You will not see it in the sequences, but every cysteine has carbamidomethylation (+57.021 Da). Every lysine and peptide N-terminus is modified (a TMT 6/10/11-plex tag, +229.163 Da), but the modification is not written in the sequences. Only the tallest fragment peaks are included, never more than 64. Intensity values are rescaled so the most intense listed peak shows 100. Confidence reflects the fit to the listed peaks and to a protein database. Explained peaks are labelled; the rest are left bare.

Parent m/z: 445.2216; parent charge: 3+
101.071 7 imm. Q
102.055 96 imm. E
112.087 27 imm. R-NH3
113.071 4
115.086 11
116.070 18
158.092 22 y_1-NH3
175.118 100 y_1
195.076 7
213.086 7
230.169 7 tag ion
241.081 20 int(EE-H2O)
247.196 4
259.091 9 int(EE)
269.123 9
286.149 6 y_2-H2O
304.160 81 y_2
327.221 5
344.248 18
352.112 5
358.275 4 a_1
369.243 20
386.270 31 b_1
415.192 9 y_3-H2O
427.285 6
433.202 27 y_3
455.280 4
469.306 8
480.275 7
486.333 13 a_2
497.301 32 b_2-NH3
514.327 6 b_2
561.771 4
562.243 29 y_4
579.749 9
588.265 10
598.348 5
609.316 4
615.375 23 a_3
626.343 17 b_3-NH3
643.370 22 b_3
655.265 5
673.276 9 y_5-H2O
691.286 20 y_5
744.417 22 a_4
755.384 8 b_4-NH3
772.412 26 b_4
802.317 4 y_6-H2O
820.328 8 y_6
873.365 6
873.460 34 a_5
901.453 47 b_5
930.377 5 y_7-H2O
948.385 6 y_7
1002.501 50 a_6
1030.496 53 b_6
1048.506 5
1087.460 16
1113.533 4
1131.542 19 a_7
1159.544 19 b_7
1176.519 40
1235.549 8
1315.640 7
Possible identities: {"RQEEEEER": "99%"}
PTMs: only the fixed ones
Formula: C50[13C]4H89N16[15N]O22
Precursor error: -3.2 ppm
Bonds covered: 7 of 7
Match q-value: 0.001
Precursor neutral mass: 1332.643 Da

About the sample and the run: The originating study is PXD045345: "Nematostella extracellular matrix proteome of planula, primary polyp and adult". The sample was obtained from Nematostella vectensis. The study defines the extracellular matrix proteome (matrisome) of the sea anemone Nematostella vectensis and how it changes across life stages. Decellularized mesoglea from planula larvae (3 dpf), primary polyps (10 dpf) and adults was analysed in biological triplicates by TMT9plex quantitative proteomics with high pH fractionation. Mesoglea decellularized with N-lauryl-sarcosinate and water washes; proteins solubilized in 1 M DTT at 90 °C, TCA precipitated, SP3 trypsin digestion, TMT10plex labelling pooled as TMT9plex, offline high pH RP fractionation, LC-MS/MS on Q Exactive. Sample details: material: decellularized mesoglea (extracellular matrix). Enzyme: trypsin. Recorded on Q Exactive.